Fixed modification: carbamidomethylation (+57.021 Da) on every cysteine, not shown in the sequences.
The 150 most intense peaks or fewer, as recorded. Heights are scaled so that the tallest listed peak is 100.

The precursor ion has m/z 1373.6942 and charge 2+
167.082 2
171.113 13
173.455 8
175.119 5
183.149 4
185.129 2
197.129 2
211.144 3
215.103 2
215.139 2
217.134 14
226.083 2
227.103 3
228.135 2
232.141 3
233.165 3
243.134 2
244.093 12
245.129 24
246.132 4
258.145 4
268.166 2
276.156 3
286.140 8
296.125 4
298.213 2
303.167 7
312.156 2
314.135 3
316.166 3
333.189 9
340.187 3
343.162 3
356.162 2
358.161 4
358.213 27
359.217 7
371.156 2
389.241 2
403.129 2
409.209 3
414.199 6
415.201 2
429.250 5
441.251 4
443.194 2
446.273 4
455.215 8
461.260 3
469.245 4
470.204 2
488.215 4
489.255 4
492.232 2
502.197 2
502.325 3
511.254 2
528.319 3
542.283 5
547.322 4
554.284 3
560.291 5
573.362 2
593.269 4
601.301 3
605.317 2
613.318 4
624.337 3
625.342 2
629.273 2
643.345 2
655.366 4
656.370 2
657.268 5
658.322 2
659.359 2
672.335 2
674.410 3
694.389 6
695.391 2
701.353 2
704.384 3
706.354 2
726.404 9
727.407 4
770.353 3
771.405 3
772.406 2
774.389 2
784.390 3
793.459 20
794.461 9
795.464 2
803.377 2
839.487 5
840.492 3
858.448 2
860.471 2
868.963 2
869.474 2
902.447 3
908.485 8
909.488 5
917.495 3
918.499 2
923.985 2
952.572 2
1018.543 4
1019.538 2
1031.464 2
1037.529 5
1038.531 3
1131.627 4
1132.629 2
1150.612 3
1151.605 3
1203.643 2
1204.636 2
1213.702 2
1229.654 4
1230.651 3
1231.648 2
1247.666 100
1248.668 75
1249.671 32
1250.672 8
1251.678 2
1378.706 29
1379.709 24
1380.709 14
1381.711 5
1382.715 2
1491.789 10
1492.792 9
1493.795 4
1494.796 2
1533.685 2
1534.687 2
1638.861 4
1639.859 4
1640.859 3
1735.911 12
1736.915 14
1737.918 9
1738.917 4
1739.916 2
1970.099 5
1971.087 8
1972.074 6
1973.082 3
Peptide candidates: {"DGM(+15.99)TVHIGGFIACGTPESIITALIEK": 0.90}
Formula: C120H196N30O39S2; Monoisotopic mass: 2745.3717 Da; Mass error: +0.8 ppm; Explained intensity: 5%; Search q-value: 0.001; Organism: Fusobacterium nucleatum; Precursor neutral mass: 2745.374 Da
Peak labels: 276.156 (y2) | 389.241 (y3) | 502.325 (y4) | 573.362 (y5) | 674.410 (y6) | 1213.702 (y11) | 657.268 (b6) | 770.353 (b7) | 1031.464 (b10) | 1533.685 (b15) | 258.145 (y2-H2O) | 403.129 (b4-H2O) | 502.197 (b5-H2O) | 593.269 (b6-CH4SO) | 706.354 (b7-CH4SO) | 629.273 (a6) | 1534.687 (b15 M+1)

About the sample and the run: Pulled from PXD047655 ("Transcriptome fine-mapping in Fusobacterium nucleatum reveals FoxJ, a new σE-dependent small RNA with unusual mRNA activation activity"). Species of origin: Fusobacterium nucleatum subsp. nucleatum ATCC 23726. The sample: strain: ATCC 23726; material: cells; genome: NZ_CP028109.1. The proteins underwent trypsin digestion. The measurements used Orbitrap Fusion as the mass spectrometer and HCD for fragmentation.